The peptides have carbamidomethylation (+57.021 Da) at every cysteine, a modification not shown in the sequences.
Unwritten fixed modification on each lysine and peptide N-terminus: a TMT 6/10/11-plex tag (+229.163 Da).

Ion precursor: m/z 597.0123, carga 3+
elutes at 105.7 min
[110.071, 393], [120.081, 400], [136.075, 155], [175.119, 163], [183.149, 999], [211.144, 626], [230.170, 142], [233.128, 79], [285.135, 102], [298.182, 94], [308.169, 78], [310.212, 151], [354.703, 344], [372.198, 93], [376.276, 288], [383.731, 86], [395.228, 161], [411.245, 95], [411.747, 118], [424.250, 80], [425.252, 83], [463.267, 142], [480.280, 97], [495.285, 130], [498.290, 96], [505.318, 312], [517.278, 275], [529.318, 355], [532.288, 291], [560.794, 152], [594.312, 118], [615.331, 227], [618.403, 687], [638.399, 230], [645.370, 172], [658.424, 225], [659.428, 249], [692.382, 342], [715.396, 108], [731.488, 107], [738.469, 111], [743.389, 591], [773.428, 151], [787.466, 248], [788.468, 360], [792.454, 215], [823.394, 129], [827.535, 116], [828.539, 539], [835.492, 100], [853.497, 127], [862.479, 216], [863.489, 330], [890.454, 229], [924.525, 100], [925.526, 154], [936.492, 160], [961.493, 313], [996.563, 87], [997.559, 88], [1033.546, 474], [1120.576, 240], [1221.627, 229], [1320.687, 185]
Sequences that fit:
- QQEQFAPILEK, probability 99%
Modifications: only the fixed ones | Matched intensity: 27% | Cleavages seen: 8 of 10 | Species: Felis catus
Assigned peaks: 376.276 y(1), 505.318 y(2), 618.403 y(3), 731.488 y(4), 828.539 y(5), 615.331 b(3), 743.389 b(4), 890.454 b(5), 961.493 b(6), 715.396 a(4), 120.081 immonium F, 230.170 whole tag
Another precursor seems to contribute: GLEYVAHEGLVTLR [z=3] - 175.119 y(1), 529.318 b(3), 658.424 y(6), 692.382 b(4), 787.466 y(7), 924.525 y(8)

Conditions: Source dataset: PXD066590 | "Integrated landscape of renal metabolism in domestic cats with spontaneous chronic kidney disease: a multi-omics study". Species of origin: Felis catus. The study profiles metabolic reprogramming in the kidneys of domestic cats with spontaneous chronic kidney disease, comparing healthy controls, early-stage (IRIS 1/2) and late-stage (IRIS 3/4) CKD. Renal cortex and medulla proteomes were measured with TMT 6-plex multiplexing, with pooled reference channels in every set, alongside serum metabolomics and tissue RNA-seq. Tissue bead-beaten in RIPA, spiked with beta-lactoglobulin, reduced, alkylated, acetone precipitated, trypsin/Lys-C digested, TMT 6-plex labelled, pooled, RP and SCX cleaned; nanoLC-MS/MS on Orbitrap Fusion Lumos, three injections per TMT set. Experimental condition: material: kidney medulla. Proteolysis: trypsin. Instrument for these spectra: Orbitrap Fusion Lumos.